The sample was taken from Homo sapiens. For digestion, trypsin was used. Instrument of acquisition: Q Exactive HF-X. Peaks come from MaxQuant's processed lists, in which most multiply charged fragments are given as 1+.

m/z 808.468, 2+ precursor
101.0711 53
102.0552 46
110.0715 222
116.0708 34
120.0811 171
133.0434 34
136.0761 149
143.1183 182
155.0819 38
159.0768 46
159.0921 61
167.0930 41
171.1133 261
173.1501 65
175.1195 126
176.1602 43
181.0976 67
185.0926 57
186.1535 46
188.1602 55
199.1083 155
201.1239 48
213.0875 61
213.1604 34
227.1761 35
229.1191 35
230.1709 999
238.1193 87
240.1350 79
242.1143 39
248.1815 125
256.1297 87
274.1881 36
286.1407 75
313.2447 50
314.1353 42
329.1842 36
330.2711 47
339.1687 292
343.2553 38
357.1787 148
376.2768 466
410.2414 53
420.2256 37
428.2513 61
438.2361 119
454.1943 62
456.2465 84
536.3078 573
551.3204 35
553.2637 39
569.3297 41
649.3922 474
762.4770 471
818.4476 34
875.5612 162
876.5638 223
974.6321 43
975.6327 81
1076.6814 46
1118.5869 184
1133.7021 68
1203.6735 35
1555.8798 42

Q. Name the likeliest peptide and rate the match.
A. GLDPTGTVILLC[Carbamidomethyl]K[TMT6plex]
Conf.: 99%
Close rivals: n/a

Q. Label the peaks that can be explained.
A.
m/z 133.0434: imm. C(cam)
m/z 143.1183: a2+
m/z 171.1133: b2+
m/z 230.1709: intact tag
m/z 238.1193: int. PTG-H2O
m/z 256.1297: int. PTG
m/z 286.1407: b3+
m/z 314.1353: int. DPT
m/z 357.1787: int. PTGT
m/z 376.2768: y1+
m/z 456.2465: int. PTGTV
m/z 536.3078: y2+
m/z 569.3297: int. PTGTVI
m/z 649.3922: y3+
m/z 762.4770: y4+
m/z 875.5612: y5+
m/z 974.6321: y6+